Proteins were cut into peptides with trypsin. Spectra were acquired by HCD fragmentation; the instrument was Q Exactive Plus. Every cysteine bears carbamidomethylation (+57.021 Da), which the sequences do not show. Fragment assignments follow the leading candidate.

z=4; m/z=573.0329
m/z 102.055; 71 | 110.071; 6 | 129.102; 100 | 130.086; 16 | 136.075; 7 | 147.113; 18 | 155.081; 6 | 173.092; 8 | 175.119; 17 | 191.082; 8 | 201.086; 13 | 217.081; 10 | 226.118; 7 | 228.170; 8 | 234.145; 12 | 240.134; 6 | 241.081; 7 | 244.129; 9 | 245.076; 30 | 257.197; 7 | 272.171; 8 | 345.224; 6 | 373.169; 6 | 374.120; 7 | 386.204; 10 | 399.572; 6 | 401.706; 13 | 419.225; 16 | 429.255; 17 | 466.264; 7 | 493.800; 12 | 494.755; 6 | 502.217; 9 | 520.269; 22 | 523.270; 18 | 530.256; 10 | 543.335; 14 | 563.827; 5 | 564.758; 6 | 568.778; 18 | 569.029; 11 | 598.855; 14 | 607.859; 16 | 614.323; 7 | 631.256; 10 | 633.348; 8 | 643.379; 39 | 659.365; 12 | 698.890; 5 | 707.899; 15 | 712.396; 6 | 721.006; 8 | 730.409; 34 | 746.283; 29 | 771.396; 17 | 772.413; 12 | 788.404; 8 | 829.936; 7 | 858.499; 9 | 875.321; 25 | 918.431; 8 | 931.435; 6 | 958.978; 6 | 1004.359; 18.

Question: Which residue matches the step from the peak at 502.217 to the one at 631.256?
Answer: The step is 129.039; glutamate (E) has residue mass 129.043 and matches it.

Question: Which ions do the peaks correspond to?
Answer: y(1) +K 147.113 | y(2) +S 234.145 | y(5) +GGA 419.225 | y(6) +T 520.269 | y(7) +L 633.348 | y(8) +P 730.409 | y(9) +K 858.499 | y(10)²⁺ +K 493.800 | y(11)²⁺ +V 543.335 | y(12)²⁺ +E 607.859 | y(13)²⁺ +A 643.379 | y(13)³⁺ 429.255 | y(14)²⁺ +E 707.899 | y(15)²⁺ +E 772.413 | y(16)²⁺ +D 829.936 | y(18)²⁺ +EE 958.978 | y(20)³⁺ +DE 721.006 | b(2) +KD 244.129 | b(3) +E 373.169 | b(4) +E 502.217 | b(5) +E 631.256 | b(6) +D 746.283 | b(7) +E 875.321 | b(8) +E 1004.359 | y(1)-H2O 129.102 | y(1)-NH3 130.086 | y(4)-NH3²⁺ 173.092 | y(8)-H2O 712.396 | y(12)-H2O²⁺ 598.855 | y(14)-H2O²⁺ 698.890 | b(2)-H2O 226.118 | precursor-NH3⁴⁺ 568.778 | int(EA) 201.086 | int(DE-CO) 217.081 | int(VK) 228.170 | int(DE) 245.076 | int(KK) 257.197 | int(DEE) 374.120 | imm. E 102.055 | precursor-NH3⁴⁺ isotope 569.029

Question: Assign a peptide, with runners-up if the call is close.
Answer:
1) KDEEEDEEAEVKKPLTGGASK (99%)